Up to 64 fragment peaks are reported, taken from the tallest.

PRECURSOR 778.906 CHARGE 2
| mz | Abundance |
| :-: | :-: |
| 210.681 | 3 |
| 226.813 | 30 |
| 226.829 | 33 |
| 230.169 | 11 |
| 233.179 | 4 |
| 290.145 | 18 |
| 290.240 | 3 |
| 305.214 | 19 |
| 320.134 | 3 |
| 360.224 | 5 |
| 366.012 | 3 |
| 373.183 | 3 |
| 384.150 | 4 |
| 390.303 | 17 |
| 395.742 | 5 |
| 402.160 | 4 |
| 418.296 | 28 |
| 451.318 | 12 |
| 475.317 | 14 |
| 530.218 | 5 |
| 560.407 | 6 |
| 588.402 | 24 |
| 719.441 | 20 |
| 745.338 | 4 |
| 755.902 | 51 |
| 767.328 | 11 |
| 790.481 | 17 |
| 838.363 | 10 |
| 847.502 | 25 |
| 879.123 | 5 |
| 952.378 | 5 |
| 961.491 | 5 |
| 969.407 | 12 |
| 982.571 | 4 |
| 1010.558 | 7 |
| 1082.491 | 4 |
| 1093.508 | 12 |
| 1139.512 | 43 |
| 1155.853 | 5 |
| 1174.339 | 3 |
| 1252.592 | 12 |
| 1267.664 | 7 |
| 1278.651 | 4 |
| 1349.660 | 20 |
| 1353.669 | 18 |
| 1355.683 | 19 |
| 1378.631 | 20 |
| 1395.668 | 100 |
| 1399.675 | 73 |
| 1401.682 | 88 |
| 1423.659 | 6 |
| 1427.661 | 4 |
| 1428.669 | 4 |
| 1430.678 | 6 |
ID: [TMTpro]-LGLMAGYQES[Formyl]R - probable
Bonds covered: 8 of 10
Peak identities: 1139.512 y10; 418.296 b1; 847.502 b6; 588.402 b3; 719.441 b4; 305.214 whole tag; 290.145 y2; 390.303 a1; 790.481 b5; 475.317 b2; 969.407 y8; 767.328 y6; 838.363 y7; 1010.558 b7; 1267.664 b9; 560.407 a3; 952.378 y8-NH3; 530.218 y4-NH3; 402.160 y3-NH3; 1082.491 y9; 982.571 a7

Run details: enzyme=trypsin. Acquisition was done on Orbitrap Fusion Lumos.